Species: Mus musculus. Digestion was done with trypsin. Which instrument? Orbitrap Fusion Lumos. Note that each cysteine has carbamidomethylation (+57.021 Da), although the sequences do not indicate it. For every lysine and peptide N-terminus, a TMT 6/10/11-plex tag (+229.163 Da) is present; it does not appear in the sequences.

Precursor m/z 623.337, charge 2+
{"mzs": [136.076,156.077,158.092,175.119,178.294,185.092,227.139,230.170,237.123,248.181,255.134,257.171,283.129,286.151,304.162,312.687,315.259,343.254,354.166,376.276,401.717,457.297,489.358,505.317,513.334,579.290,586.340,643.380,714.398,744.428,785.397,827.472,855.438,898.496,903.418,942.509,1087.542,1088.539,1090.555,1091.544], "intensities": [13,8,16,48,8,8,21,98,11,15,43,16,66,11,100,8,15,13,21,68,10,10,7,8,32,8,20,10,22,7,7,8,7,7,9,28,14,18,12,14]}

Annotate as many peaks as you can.
y1 +R (175.119); y2 +E (304.162); y7 (903.418); b1 +I (343.254); b2 +N (457.297); b3 +E (586.340); b4 +Q (714.398); b6 +ID (942.509); y1-17 (158.092); y2-18 (286.151); a1 (315.259); cleaved tag (230.170)

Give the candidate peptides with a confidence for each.
INEQIDER [99%]

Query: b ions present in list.
b1, b2, b3, b4 and b6.